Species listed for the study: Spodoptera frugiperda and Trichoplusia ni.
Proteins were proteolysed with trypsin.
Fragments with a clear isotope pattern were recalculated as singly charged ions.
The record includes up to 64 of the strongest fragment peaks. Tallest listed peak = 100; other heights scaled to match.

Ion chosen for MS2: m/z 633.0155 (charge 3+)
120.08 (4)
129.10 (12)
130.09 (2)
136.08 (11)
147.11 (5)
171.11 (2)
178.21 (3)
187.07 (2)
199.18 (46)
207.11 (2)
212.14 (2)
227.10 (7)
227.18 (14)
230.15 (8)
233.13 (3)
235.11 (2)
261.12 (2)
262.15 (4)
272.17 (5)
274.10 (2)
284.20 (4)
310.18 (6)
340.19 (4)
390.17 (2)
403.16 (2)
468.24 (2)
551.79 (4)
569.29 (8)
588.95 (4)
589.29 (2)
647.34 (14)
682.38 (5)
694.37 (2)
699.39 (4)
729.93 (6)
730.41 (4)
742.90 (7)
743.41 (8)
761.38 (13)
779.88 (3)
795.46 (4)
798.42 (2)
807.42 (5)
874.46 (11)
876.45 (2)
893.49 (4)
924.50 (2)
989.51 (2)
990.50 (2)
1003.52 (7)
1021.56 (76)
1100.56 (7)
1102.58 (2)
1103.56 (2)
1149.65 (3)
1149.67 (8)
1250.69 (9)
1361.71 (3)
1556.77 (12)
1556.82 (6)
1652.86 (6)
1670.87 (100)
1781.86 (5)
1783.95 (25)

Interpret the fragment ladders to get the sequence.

Neutral mass 1896.025 Da (precursor m/z 633.0155, 3+).

y ions: C-terminus first, starting mass water plus a proton (19.018):
y1 147.11: +128.09 = K
y2 310.18: +163.07 = Y
y4 468.24: +158.06 = tentatively A + S, or G + T, order unknown
y5 569.29: +101.05 = T
y6 682.38: +113.09 = L/I
y7 795.46: +113.08 = L/I
y8 924.50: +129.04 = E
y9 1021.56: +97.06 = P
y10 1149.65: +128.09 = K
y11 1250.69: +101.04 = T
y 1670.87: +420.18 = unidentified residues
y 1783.95: +113.08 = L/I
End of the y ladder to MH+: 113.08 = L/I

b series, read from the N-terminus, starting from a proton (1.007):
b2 227.18: +226.17 = possibly L/I + L/I
b3 284.20: +57.02 = G
b 647.34: +363.14 = unidentified residues
b 1102.58: +455.24 = unidentified residues

Together the steps give LLG[363.14 Da]TKPELLT[158.06 Da]YK, with each open stretch written as its mass. Read L as L or I.

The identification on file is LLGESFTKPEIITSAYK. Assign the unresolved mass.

ESF weighs 363.143, for the gap of 363.14.
SA weighs 158.069, for the gap of 158.06.
Its calculated mass is 1896.024 Da, and the precursor gives 1896.025.

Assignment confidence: near certain
Fragment annotation: {"147.11": "y1", "310.18": "y2", "468.24": "y4", "569.29": "y5", "682.38": "y6", "795.46": "y7", "924.50": "y8", "1021.56": "y9", "1149.65": "y10", "1250.69": "y11", "699.39": "y12^2", "807.42": "y14^2", "1670.87": "y15", "1783.95": "y16", "227.18": "b2", "284.20": "b3", "647.34": "b6", "1102.58": "b10", "129.10": "y1-H2O", "130.09": "y1-NH3", "798.42": "y14-H2O^2", "1652.86": "y15-H2O", "199.18": "a2", "171.11": "int LG", "187.07": "int GE", "207.11": "int SF-CO", "212.14": "int TK-H2O", "227.10": "int PE", "230.15": "int TK", "235.11": "int SF", "274.10": "int GES", "340.19": "int PEI", "120.08": "imm F", "136.08": "imm Y"}